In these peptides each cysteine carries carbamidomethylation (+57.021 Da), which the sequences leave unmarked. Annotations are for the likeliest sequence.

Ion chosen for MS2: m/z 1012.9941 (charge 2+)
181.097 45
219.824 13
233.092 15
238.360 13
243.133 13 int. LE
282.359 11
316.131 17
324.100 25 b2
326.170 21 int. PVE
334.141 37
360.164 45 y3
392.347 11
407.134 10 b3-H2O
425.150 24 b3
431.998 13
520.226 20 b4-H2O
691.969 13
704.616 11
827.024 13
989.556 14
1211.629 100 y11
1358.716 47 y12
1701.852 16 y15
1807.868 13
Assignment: YCTLEFPVEVNTVLHGF [strong, 90%]
Molecular formula: C94H137N21O27S | Precursor error: +1.1 ppm | Share of listed intensity explained: 57% | Cleavages seen: 5 of 16 | Protein match: Protein arginine N-methyltransferase 5 (Prmt5, Q8CIG8) | Protein positions: 535-551 | Specificity: one end was not made by the enzyme | Order not shown by the fragments: Y1-C2, L4-E5, P7-L14, H15-F17

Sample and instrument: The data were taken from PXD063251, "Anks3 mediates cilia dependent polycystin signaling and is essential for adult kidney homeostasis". The sample was taken from Mus musculus. Recorded for this sample: strain: Pkd1 flox/flox; Pax8rtTA; TetOCre; material: primary kidney cell culture; extract: anti-Anks3 immunoprecipitate, 75 kDa gel band. Protein digestion was performed with trypsin. Mass spectrometer: Q Exactive Plus.